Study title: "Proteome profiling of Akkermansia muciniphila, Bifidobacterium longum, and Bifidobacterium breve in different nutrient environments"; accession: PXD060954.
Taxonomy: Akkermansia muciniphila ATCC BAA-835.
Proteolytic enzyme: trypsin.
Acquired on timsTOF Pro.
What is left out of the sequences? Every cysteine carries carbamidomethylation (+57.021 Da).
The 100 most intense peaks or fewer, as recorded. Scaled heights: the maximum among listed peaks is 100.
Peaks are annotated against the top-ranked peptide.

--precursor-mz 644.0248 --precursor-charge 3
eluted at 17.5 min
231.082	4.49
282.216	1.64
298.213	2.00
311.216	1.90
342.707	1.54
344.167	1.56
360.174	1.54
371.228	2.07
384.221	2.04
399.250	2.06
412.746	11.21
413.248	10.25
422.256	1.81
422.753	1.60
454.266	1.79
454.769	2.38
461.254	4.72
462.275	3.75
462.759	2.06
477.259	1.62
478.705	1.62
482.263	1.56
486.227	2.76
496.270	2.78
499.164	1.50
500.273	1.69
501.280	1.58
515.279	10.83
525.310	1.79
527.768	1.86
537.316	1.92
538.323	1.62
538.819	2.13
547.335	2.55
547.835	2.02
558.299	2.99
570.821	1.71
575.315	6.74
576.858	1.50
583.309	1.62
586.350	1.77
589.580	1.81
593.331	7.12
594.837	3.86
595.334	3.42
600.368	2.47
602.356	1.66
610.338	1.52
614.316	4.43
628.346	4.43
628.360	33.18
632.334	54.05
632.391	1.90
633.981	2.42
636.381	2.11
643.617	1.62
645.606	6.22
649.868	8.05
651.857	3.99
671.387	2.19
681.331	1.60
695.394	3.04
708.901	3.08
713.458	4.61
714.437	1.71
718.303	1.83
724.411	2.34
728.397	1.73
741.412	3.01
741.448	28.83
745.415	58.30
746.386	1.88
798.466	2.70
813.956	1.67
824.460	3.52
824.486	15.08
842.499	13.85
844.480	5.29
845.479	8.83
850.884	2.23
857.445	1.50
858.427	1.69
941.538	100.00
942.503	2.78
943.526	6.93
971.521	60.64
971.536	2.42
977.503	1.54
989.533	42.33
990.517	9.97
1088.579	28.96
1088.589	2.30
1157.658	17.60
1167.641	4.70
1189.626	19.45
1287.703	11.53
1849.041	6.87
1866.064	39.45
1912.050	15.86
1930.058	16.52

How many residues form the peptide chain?
Length: 18 residues.

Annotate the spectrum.
298.213 [internal ALL]; 371.228 [b7^2]; 384.221 [internal VIGN]; 412.746 [b8-H2O^2]; 413.248 [b8-H2O^2 13C]; 462.275 [y9-H2O^2]; 462.759 [y9-NH3^2]; 515.279 [b5]; 575.315 [y5]; 593.331 [b11^2]; 600.368 [a6]; 614.316 [y6-H2O]; 628.360 [b6]; 632.334 [y6]; 649.868 [b12^2]; 651.857 [y12^2]; 713.458 [a7]; 724.411 [b7-NH3]; 728.397 [y7-NH3]; 741.448 [b7]; 745.415 [y7]; 824.486 [b8-H2O]; 842.499 [b8]; 844.480 [y8]; 941.538 [y9]; 971.521 [b9-H2O]; 989.533 [b9]; 1088.579 [y10]; 1167.641 [b11-H2O]; 1189.626 [y11]; 1930.058 [precursor]

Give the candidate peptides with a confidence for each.
#1 KIDSALLTM[Oxidation]PVIGNVQSK [near certain, 99%]

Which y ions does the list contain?
y5, y6, y7, y8, y9, y10, y11 and y12.

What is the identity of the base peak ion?
You are looking at y9 at m/z 941.538, which corresponds to the last 9 residues (PVIGNVQSK), charge 1+.

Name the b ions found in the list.
b5, b6, b7, b8, b9, b11 and b12.